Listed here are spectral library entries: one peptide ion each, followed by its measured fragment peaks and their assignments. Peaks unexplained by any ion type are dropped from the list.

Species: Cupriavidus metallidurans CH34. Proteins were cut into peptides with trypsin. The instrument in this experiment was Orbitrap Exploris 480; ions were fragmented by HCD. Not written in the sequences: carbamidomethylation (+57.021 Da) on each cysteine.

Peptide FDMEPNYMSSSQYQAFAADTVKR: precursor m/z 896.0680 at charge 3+
212.103 62.3 int PN | 219.080 15.2 int MS | 233.096 10.3 int ME-CO | 235.108 23.1 a2
247.075 14.0 int DM | 261.091 30.2 int ME | 263.103 100.0 b2 | 375.166 49.0 int PNY
394.142 26.6 b3 | 503.331 35.7 y4 | 593.240 11.1 int PNYMS | 618.362 19.4 y5
689.396 43.2 y6 | 760.434 56.0 y7 | 829.910 13.7 y15^2+ | 907.499 64.4 y8
978.536 71.8 y9 | 1074.007 13.3 y19-NH3^2+ | 1082.523 34.5 y19^2+ | 1089.569 14.4 y10-NH3
1106.593 43.0 y10 | 1269.658 48.3 y11 | 1397.706 16.7 y12 | 1484.744 17.1 y13
1571.761 18.4 y14 | 1658.818 25.8 y15 | 1789.842 10.7 y16
Confidence: high, 99%

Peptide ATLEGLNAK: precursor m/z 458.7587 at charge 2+
129.102 60.2 y1-H2O | 130.086 17.1 y1-NH3 | 145.097 79.9 a2 | 147.113 34.3 y1
155.082 23.8 b2-H2O | 173.092 68.3 b2 | 187.144 51.1 int TL-CO | 215.139 42.6 int TL
218.150 26.6 y2 | 243.135 18.6 int LE | 268.165 19.9 b3-H2O | 285.156 14.8 int GLN
315.167 14.5 y3-NH3 | 332.192 43.7 y3 | 502.299 78.1 y5 | 613.333 29.4 y6-H2O
631.341 100.0 y6 | 744.428 49.6 y7
Confidence: high, 99%

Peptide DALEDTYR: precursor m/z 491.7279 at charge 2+
136.076 21.8 imm. Y | 159.076 70.2 a2 | 175.119 35.4 y1 | 187.071 46.1 b2
439.228 37.6 y3 | 554.259 57.5 y4 | 683.298 100.0 y5 | 796.385 48.1 y6
Confidence: high, 99%